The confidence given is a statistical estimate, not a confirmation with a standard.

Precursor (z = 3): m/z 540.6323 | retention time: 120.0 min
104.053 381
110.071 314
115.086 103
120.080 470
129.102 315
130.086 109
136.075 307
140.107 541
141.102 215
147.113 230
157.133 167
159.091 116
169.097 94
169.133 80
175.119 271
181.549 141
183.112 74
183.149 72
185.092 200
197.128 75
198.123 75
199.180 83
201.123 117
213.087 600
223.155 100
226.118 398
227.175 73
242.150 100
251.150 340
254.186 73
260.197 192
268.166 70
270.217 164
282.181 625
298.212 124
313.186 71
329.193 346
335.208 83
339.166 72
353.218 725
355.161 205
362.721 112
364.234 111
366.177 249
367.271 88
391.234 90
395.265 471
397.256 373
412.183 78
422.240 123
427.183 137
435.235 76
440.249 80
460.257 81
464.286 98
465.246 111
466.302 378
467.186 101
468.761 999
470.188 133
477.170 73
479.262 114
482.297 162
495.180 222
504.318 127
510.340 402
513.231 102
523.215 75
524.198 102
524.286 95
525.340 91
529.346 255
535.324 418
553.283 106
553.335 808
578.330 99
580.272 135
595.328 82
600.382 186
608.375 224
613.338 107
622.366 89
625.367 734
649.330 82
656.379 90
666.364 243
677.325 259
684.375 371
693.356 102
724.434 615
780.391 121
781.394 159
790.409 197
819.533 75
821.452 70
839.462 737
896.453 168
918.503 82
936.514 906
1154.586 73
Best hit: unassigned

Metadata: The study's record names Escherichia coli and Homo sapiens. Sample details: strain: A549; material: cells; treatment: no fixation; dose: 1 mM labeling reagent; time: 30 min labeling; medium: Ham's F-12K with 10% FBS. The proteins had been digested by trypsin. For these measurements the instrument was Orbitrap Eclipse and fragmentation was done by HCD.